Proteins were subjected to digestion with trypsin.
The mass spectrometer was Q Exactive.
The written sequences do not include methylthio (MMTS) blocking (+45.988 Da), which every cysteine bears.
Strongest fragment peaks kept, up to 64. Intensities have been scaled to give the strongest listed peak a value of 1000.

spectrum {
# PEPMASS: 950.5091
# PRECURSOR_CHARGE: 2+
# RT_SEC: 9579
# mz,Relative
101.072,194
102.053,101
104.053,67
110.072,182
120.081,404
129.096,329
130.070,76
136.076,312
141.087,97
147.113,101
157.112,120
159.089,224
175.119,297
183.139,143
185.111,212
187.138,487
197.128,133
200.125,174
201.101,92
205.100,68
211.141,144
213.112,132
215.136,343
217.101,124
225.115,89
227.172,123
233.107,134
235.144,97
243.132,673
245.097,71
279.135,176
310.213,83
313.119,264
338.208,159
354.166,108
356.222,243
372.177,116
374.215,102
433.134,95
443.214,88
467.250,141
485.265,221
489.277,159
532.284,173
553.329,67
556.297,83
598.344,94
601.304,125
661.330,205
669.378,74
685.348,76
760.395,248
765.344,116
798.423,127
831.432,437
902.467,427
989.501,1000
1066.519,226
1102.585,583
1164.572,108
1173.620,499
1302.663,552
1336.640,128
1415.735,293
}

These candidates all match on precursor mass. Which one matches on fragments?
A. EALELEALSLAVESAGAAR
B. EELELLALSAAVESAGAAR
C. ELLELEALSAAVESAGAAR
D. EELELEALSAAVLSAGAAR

Answer: C

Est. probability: 99%
Assigned peaks: 989.501 y(11); 243.132 b(2); 1102.585 y(12); 1302.663 y(14); 1173.620 y(13); 831.432 y(9); 902.467 y(10); 215.136 a(2); 175.119 y(1); 760.395 y(8); 356.222 b(3); 485.265 b(4); 661.330 y(7); 532.284 y(6); 338.208 b(3)-H2O; 467.250 b(4)-H2O; 798.423 b(7); 372.177 int. ELE; 354.166 int. ELE-H2O; 374.215 y(4); 598.344 b(5); 443.214 int. ELEA